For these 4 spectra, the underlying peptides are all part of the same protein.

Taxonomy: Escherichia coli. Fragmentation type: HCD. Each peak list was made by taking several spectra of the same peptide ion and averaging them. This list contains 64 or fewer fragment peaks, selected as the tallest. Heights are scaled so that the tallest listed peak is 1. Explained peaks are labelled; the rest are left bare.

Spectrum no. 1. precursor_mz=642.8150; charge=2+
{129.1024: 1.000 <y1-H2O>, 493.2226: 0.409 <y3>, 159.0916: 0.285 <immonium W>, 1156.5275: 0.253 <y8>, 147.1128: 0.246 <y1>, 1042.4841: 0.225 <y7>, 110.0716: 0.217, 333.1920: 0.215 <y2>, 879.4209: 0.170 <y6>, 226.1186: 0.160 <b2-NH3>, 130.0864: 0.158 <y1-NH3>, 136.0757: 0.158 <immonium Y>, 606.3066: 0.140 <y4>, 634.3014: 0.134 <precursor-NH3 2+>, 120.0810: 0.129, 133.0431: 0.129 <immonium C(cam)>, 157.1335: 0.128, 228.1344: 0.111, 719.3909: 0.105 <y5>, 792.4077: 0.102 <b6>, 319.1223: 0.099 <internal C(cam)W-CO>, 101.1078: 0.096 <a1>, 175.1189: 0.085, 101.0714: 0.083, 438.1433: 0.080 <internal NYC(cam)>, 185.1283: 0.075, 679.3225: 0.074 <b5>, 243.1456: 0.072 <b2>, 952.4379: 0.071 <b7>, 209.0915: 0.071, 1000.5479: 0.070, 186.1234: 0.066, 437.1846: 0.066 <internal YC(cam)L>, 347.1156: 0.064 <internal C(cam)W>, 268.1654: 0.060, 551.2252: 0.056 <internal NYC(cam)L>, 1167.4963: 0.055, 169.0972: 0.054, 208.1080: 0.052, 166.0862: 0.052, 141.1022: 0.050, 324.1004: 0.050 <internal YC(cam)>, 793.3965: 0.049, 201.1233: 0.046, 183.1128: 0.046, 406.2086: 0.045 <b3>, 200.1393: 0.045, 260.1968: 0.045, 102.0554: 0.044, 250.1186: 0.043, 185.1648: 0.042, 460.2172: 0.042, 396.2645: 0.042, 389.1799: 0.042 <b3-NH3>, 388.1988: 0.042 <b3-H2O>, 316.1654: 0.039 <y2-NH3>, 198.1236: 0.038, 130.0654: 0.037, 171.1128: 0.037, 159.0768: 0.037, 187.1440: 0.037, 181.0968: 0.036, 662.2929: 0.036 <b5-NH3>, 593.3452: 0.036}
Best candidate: KNYC(cam)LIC(cam)WK [very high, 99%]

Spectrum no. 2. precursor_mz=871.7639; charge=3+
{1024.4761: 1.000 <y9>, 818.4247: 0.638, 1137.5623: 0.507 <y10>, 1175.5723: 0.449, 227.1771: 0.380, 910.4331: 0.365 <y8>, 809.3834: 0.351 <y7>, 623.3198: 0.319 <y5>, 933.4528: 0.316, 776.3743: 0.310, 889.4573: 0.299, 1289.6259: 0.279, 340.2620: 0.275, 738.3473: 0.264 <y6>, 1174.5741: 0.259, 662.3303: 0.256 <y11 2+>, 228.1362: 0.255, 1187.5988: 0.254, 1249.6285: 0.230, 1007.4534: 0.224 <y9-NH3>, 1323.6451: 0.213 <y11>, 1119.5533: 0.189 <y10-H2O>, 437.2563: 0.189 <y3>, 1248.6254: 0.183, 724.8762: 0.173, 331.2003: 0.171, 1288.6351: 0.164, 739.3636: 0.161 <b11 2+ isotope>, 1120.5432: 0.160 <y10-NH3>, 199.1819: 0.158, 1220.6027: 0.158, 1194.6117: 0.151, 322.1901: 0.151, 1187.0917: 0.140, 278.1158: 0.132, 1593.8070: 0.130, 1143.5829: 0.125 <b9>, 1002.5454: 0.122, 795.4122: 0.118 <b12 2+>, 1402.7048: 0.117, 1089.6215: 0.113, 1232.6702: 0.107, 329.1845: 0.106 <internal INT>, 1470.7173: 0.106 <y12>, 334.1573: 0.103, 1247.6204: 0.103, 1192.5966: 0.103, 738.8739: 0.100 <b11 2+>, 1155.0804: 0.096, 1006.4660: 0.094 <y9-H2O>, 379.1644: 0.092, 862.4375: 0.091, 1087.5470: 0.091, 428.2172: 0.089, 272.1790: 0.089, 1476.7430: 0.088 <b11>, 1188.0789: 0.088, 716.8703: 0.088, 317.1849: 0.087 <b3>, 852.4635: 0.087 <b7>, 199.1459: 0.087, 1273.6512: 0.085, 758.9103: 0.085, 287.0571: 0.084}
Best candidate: KTSPYKFYQFWINTADADVYR [very high, 99%]

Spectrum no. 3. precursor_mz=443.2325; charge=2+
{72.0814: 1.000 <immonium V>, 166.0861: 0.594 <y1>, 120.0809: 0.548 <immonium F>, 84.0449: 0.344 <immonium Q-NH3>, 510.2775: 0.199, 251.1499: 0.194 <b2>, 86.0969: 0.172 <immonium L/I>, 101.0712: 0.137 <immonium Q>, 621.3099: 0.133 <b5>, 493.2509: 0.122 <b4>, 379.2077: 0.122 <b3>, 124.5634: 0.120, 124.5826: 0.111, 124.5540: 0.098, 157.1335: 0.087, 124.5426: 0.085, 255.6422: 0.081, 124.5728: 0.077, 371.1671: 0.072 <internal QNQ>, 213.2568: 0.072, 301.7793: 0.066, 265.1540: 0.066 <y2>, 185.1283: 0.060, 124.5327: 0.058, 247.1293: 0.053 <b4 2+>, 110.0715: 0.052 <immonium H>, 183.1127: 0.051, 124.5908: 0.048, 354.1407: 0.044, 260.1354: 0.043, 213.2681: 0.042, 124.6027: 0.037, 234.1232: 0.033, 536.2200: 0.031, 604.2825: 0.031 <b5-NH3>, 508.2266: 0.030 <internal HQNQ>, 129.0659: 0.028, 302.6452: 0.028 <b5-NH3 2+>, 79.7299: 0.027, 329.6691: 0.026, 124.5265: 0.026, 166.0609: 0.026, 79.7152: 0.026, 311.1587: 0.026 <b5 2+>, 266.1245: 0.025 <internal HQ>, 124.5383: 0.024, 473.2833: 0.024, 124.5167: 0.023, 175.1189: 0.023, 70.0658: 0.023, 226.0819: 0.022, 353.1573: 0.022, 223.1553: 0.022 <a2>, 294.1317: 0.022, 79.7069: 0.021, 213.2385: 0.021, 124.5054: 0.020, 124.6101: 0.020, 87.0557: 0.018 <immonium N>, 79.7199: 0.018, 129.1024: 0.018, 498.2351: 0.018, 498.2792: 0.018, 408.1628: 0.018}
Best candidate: LHQNQVF [very high, 98%]

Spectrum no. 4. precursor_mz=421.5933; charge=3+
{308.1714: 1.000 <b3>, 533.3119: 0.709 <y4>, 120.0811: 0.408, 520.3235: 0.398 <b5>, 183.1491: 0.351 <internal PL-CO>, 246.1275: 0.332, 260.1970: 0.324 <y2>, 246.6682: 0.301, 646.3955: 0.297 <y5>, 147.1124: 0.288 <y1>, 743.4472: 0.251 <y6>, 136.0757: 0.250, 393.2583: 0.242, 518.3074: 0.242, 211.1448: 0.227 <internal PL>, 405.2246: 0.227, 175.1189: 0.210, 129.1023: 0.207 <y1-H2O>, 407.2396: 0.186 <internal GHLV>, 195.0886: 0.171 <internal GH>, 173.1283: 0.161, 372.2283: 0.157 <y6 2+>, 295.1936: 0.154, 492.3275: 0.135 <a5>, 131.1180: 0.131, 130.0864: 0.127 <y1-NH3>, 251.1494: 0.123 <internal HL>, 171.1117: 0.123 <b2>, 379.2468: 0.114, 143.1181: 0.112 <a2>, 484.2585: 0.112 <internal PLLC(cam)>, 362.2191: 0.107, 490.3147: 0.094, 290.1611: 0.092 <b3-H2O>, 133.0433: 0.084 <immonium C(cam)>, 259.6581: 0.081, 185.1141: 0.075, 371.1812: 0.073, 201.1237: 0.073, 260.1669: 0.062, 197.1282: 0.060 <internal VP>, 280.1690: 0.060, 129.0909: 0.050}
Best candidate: LGHLVPLLC(cam)LK [very high, 98%]

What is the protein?
Tyrosine--tRNA ligase (tyrS, P0AGJ9).

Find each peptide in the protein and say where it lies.
LGHLVPLLCLK (49-59), LHQNQVF (215-221), KTSPYKFYQFWINTADADVYR (250-270), KNYCLICWK (416-424).

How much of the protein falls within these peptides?
They cover 11% of the protein, 48 of its 424 residues.